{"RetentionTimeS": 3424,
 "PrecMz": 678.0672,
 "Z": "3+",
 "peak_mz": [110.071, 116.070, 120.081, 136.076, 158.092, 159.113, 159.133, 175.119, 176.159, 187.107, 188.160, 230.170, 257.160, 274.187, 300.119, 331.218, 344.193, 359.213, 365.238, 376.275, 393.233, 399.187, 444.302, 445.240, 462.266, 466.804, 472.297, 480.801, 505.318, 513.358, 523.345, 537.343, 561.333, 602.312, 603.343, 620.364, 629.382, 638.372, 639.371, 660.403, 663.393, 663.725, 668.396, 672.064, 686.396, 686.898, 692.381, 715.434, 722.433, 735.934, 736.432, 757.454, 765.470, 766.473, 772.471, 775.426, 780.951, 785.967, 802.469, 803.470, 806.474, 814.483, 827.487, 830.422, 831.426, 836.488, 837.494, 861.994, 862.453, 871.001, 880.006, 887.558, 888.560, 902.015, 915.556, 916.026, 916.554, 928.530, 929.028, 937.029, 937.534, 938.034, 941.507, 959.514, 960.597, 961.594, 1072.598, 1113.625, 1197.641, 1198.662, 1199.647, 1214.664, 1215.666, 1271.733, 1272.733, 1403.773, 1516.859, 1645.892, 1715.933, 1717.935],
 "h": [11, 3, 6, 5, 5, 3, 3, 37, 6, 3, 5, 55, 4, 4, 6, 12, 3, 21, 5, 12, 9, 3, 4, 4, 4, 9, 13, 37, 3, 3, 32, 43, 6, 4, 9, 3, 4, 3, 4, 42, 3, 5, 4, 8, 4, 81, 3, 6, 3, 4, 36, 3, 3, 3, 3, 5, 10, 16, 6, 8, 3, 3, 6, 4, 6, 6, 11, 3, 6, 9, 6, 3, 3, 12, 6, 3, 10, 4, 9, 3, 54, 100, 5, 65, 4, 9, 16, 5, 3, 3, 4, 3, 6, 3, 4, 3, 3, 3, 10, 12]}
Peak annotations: 175.119 y1 +R | 274.187 y2 +V | 462.266 y4 +TS | 561.333 y5 +V | 660.403 y6 +V | 775.426 y7 +D | 959.514 y9 +PS | 1072.598 y10 +L | 715.434 y11^2 +K(tmt) | 780.951 y12^2 +M | 837.494 y13^2 +L | 359.213 b1 +(tmt)-E | 472.297 b2 +L | 603.343 b3 +M | 960.597 b4 +K(tmt) | 480.801 b4^2 | 537.343 b5^2 +L | 629.382 b7^2 +PS | 686.898 b8^2 +D | 736.432 b9^2 +V | 785.967 b10^2 +V | 836.488 b11^2 +T | 880.006 b12^2 +S | 158.092 y1-NH3 | 257.160 y2-NH3 | 344.193 y3-NH3 | 445.240 y4-NH3 | 941.507 y9-H2O | 827.487 b11-H2O^2 | 871.001 b12-H2O^2 | 331.218 a1 | 444.302 a2 | 672.064 parent-H2O^3 | 159.113 int SV-CO | 187.107 int SV | 300.119 int PSD | 399.187 int PSDV | 230.170 intact tag
Putative peptide: (tmt)-ELMK(tmt)LPSDVVTSVR - 99%
PTMs: a TMT 6/10/11-plex tag on the N-terminus and a TMT 6/10/11-plex tag on K4 | Formula: C84[13C]8H160N20[15N]2O26S | Calculated mass: 2031.1804 Da | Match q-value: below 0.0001 | Protein match: Ornithine aminotransferase, mitochondrial (Oat, P29758) | Position in protein: 359-372 | Taxon: Mus musculus | Precursor neutral mass: 2031.180 Da

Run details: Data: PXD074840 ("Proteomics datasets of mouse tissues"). The sample comes from Mus musculus. Conditions of this sample: strain: C57BL/6N; sex: male and female mixed in TMT set. Digestion enzyme: trypsin. For these measurements the instrument was Orbitrap Exploris 240 and fragmentation was done by HCD.